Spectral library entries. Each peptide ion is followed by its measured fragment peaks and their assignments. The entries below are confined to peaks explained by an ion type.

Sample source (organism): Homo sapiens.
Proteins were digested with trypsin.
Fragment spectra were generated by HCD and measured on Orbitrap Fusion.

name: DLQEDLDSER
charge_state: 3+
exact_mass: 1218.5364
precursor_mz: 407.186
ions:
  86.097: 0.35  # Imm-L/I
  88.040: 1.00  # a1
  102.055: 0.04  # Imm-E
  112.087: 0.07  # Imm-R-NH3
  157.109: 0.02  # y1-H2O
  158.093: 0.09  # y1-NH3
  175.119: 0.18  # y1
  286.153: 0.02  # y2-H2O
  340.147: 0.03  # b3-NH3
  357.171: 0.06  # b3
  391.194: 0.13  # y3
  469.186: 0.02  # b4-NH3
  486.214: 0.05  # b4
  506.221: 0.13  # y4
  543.756: 0.02  # y9-H2O++
  552.761: 0.13  # y9++
  573.245: 0.05  # a5
  583.232: 0.02  # b5-H2O
  601.239: 0.05  # b5
  619.307: 0.04  # y5
  714.325: 0.08  # b6
  829.350: 0.19  # b7
How sure: near certain, 99%